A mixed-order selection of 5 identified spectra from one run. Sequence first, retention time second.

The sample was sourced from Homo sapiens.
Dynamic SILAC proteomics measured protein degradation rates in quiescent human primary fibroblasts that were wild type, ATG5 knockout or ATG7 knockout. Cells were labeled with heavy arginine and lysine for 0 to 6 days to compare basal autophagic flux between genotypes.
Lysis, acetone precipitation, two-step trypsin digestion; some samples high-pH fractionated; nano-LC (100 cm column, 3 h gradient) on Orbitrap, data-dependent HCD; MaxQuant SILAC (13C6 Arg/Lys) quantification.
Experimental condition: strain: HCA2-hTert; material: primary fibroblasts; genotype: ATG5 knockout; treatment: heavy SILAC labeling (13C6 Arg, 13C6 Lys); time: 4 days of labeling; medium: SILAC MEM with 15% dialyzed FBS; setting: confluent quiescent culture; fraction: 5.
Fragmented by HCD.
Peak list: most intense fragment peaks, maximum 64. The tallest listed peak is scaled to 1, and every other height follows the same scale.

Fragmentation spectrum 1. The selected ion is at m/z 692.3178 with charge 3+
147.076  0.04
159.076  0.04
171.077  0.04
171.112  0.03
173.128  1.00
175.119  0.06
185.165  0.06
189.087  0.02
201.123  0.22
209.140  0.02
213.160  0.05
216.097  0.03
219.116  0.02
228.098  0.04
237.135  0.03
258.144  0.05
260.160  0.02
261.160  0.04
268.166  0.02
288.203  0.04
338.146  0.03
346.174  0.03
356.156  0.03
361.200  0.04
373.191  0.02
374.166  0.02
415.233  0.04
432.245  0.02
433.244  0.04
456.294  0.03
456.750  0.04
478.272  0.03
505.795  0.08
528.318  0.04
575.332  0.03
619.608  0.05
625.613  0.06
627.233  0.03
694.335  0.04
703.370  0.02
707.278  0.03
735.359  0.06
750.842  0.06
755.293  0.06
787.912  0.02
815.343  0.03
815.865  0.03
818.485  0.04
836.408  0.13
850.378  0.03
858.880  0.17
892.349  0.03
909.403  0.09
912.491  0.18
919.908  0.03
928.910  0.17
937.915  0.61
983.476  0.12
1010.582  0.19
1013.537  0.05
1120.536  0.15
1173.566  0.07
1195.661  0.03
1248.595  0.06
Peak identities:
y1 +R	175.119
y2 +W	361.200
y4 +TI	575.332
y5 +C[Carbamidomethyl]	735.359
y6 +T	836.408
y7 +F	983.476
y8 +H	1120.536
y9 +Q	1248.595
y11^2 +DH	750.842
y13^2 +SE	858.880
y14^2 +T	909.403
y15^2 +G	937.915
y15^3	625.613
b2 +SL	201.123
b3 +G	258.144
y15-18^2	928.910
a2	173.128
internal GT	159.076
internal TS-18	171.077
internal LG	171.112
internal TS	189.087
Candidate: SLGTSEDHQHFTC[Carbamidomethyl]TIWR (99%)
Eluted at 45.1 min

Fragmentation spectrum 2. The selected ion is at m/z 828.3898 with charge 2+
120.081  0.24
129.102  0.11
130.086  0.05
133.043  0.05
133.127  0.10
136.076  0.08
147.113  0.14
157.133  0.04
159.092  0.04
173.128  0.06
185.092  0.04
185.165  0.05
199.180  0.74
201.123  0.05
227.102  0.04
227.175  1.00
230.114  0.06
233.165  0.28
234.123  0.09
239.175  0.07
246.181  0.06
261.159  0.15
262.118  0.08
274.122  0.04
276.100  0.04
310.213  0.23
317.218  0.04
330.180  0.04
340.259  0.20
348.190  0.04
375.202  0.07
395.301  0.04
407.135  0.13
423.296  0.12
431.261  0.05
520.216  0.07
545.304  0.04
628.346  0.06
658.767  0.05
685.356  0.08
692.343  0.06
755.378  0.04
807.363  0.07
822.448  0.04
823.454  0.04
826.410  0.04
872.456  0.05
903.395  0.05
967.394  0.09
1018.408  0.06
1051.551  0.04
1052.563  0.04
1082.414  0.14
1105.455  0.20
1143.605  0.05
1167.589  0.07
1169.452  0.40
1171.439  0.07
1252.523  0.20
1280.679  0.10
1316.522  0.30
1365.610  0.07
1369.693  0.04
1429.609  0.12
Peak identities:
y1 +K	147.113
y2 +V	246.181
y3 +A	317.218
y4 +N	431.261
y5 +N	545.304
y6 +M[Oxidation]	692.343
y7 +D	807.363
y8 +C[Carbamidomethyl]	967.394
y9 +D	1082.414
y10 +S	1169.452
y11 +F	1316.522
y11^2	658.767
y12 +I	1429.609
b2 +LI	227.175
b3 +I	340.259
y1-18	129.102
y1-17	130.086
y8-64	903.395
y10-64	1105.455
y11-64	1252.523
y12-64	1365.610
a2	199.180
internal IF-28	233.165
internal IF	261.159
internal IFS-18	330.180
internal IFS	348.190
imm F	120.081
imm C(cam)	133.043
Candidate: LIIFSDC[Carbamidomethyl]DM[Oxidation]NNAVK (99%)
Eluted at 51.0 min

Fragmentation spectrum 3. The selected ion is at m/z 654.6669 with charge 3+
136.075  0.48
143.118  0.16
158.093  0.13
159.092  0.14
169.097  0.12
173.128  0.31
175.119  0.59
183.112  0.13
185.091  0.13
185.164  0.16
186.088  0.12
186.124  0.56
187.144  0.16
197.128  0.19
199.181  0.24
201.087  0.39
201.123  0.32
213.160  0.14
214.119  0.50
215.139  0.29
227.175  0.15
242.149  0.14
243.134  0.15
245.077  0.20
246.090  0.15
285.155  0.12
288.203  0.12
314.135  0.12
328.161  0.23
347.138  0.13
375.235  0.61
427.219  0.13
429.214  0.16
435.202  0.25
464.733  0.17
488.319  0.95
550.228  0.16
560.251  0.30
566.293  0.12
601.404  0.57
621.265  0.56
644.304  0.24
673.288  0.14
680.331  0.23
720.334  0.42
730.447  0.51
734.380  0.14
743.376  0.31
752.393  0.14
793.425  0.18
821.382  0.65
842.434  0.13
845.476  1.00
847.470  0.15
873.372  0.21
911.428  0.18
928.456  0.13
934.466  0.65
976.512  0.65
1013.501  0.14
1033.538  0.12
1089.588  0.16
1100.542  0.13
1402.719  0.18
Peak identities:
y1 +R	175.119
y2 +I	288.203
y3 +S	375.235
y4 +I	488.319
y5 +I	601.404
y6 +E	730.447
y7 +D	845.476
y8 +M	976.512
y9 +L	1089.588
y12 +PSE	1402.719
y13^2 +T	752.393
b2 +NV	214.119
b3 +N	328.161
b5 +MT	560.251
b8 +PSE	873.372
y1-17	158.093
y13-18^2	743.376
a2	186.124
internal IS-28	173.128
internal IS-18	183.112
internal PS	185.091
internal II-28	199.181
internal IS	201.123
internal EL-28	215.139
internal II	227.175
internal EL	243.134
internal DE	245.077
internal NM	246.090
internal PSE	314.135
internal NMT	347.138
internal PSEL	427.219
internal PSELMD	673.288
Candidate: NVNMTPSELMDEIISIR (90%)
Eluted at 79.5 min

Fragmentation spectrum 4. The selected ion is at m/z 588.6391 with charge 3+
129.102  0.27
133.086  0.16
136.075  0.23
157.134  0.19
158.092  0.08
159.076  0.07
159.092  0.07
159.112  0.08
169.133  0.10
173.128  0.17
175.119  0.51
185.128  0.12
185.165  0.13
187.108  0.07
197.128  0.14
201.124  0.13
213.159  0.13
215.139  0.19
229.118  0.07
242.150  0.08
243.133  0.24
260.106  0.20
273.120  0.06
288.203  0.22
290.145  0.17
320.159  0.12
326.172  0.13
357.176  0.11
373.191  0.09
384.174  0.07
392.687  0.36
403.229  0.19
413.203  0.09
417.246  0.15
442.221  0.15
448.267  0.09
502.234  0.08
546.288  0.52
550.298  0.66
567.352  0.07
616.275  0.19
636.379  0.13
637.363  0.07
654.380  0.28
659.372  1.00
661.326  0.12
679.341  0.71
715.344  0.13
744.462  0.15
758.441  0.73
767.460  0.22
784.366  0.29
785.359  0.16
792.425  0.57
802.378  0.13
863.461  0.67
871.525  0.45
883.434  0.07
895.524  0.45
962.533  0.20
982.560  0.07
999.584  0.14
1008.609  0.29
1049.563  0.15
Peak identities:
y1 +R	175.119
y2 +D	290.145
y3 +L	403.229
y4 +F	550.298
y5 +E	679.341
y6 +L	792.425
y7 +A	863.461
y8 +V	962.533
y9 +S	1049.563
b2 +MQ	260.106
b3 +L	373.191
b4 +E	502.234
b5 +N	616.275
b6 +V	715.344
b7 +S	802.378
y1-17	158.092
y2-17	273.120
y5-18	661.326
b7-18	784.366
b8-18	883.434
internal LEN	357.176
Candidate: MQLENVSVALEFLDR (99%)
Eluted at 74.3 min

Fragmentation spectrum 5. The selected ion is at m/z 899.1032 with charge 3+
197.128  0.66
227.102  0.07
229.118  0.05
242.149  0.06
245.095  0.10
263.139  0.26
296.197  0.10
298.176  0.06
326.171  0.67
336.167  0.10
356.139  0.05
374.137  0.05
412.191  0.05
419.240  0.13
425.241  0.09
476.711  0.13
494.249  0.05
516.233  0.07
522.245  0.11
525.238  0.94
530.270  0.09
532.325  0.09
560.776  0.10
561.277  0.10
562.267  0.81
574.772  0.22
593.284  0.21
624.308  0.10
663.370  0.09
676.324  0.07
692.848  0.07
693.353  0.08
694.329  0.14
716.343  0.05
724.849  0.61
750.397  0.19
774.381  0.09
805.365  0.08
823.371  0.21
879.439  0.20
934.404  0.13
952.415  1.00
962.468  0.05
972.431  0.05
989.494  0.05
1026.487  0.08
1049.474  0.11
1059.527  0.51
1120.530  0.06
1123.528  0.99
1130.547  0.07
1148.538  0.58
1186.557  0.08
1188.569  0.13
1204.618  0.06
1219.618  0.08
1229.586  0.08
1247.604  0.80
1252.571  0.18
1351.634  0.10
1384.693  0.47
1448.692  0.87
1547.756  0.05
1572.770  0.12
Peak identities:
y2 +PF	263.139
y3 +R	419.240
y4 +L	532.325
y5 +M	663.370
y6 +S	750.397
y7 +E	879.439
y9 +PM[Oxidation]	1123.528
y9^2	562.267
y10 +E	1252.571
y11 +V	1351.634
y11^2	676.324
y12 +P	1448.692
y12^2	724.849
y13 +V	1547.756
y13^2	774.381
b3 +PTH	336.167
b4 +W	522.245
b5 +A	593.284
b6 +T	694.329
b7 +E	823.371
b7^2	412.191
b8 +E	952.415
b8^2	476.711
b9 +P	1049.474
b9^2	525.238
b10 +V	1148.538
b10^2	574.772
b11 +V	1247.604
b11^2	624.308
b14 +PVE	1572.770
y9-64	1059.527
y9-64^2	530.270
y10-64	1188.569
y12-64	1384.693
y12-64^2	692.848
y12-17^2	716.343
b7-18	805.365
b8-18	934.404
b9-18^2	516.233
b11-18	1229.586
a4	494.249
a11	1219.618
internal PV	197.128
internal EP	227.102
internal VE	229.118
internal PM[Oxidation]	245.095
internal PVV	296.197
internal EPV	326.171
internal EPM[Oxidation]	374.137
internal EPVV	425.241
y12-64^2 iso1	693.353
Candidate: PTHWATEEPVVPVEPM[Oxidation]ESMLRPF (99%)
Eluted at 63.5 min